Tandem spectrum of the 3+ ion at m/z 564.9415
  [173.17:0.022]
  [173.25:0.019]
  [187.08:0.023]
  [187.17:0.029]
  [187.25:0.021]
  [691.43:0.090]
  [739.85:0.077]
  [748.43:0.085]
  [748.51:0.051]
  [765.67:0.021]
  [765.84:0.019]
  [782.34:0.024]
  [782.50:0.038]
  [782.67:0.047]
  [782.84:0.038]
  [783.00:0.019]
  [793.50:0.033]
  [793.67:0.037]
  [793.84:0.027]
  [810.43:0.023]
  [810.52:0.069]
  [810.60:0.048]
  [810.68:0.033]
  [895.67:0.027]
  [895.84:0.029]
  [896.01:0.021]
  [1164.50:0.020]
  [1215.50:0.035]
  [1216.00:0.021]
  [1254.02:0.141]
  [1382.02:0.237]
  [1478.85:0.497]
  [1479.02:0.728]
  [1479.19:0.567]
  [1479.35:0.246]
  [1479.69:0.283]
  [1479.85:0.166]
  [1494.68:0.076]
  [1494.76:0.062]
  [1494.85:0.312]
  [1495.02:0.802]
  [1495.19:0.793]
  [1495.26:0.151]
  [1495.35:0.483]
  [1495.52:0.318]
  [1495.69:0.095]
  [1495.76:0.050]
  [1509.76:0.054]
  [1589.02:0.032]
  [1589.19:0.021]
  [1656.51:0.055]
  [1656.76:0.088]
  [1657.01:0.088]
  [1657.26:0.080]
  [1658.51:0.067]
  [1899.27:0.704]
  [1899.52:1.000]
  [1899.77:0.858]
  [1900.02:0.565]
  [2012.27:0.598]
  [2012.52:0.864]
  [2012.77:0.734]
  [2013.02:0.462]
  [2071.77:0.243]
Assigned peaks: no assignments
Possible peptides: no reliable match

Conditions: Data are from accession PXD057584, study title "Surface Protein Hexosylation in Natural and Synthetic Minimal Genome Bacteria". The study's record names Mycoplasmoides genitalium G37 and Mycoplasma mycoides subsp. capri str. GM12. Recorded for this sample: strain: JCVI-Syn3A; material: membrane-enriched cell fraction; genotype: synthetic minimal genome; medium: SP4 medium with 3 mg/mL maltose; time: stationary phase; extract: trypsin/Lys-C digest, C18 cleanup. The peptides come from proteins digested with trypsin. The instrument used was LTQ Orbitrap Velos Pro. Expect fragment mass errors of up to 0.5 m/z.